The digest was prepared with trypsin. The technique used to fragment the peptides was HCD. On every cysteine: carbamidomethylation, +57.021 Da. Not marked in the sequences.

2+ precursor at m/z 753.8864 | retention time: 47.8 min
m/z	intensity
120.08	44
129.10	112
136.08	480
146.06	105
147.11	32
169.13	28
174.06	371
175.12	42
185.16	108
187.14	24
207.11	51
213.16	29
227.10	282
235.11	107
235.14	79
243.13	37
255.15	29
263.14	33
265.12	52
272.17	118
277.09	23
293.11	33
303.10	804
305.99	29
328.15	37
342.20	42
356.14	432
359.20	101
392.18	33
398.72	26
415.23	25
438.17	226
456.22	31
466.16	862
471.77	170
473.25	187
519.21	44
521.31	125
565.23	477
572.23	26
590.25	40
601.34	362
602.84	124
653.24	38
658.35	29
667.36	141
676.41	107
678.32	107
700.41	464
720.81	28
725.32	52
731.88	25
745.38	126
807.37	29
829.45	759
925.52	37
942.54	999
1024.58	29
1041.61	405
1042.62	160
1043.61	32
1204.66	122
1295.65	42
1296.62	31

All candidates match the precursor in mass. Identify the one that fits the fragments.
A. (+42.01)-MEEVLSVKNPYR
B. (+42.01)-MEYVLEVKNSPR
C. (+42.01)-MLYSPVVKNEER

Option: B; peptide: (+42.01)-MEYVLEVKNSPR. Matching the b and y ions to the spectrum gives 6 for A, 21 for B and 3 for C.

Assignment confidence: 0.99
Ions assigned: 136.08 immonium Y, 146.06 a_1, 174.06 b_1, 175.12 y_1, 185.16 internal-VL-28, 213.16 internal-VL, 235.14 internal-YV-28, 243.13 internal-LE, 255.15 y_2-17, 263.14 internal-YV, 265.12 internal-EY-28, 272.17 y_2, 293.11 internal-EY, 303.10 b_2, 342.20 internal-VLE, 359.20 y_3, 392.18 internal-EYV, 415.23 y_7(2+), 438.17 a_3, 456.22 y_4-17, 466.16 b_3, 471.77 y_8(2+), 473.25 y_4, 521.31 y_9(2+), 565.23 b_4, 601.34 y_5, 602.84 y_10(2+), 658.35 y_11-18(2+), 667.36 y_11(2+), 678.32 b_5, 700.41 y_6, 745.38 prec-17(2+), 807.37 b_6, 829.45 y_7, 942.54 y_8, 1024.58 y_9-17, 1041.61 y_9, 1204.66 y_10